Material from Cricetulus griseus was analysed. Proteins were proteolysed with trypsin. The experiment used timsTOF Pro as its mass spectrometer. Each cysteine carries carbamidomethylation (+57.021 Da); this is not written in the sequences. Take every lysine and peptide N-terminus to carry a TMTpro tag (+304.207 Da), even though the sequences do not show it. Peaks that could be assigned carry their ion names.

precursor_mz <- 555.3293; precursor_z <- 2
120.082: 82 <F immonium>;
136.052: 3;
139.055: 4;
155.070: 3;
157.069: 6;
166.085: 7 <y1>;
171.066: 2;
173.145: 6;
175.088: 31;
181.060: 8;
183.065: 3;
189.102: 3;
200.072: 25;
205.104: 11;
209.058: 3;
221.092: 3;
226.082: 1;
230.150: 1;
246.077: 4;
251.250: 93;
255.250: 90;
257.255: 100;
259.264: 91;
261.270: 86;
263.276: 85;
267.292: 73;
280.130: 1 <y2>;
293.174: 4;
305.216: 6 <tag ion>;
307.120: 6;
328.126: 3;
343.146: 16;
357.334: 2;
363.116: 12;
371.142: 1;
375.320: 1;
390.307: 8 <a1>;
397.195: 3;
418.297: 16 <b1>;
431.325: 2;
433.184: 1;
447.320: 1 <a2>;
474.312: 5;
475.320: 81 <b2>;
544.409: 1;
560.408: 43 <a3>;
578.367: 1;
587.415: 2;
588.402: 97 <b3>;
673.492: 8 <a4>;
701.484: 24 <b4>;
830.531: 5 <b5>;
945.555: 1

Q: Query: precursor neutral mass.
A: The calculation (m/z − 1.00728) × 2 returns 1108.644 Da.

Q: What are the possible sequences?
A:
1. LGLLENF, high, 95%

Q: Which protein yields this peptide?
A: Beta-catenin-like protein 1 (Ctnnbl1, G3GXY1), residues 557 to 563.

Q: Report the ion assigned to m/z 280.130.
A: m/z 280.130 is assigned as y2, that is, the last 2 residues (NF), charge 1+.

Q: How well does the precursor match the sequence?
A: -1.1 ppm, based on a calculated m/z of 555.3299.

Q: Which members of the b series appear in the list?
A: b1, b2, b3, b4 and b5.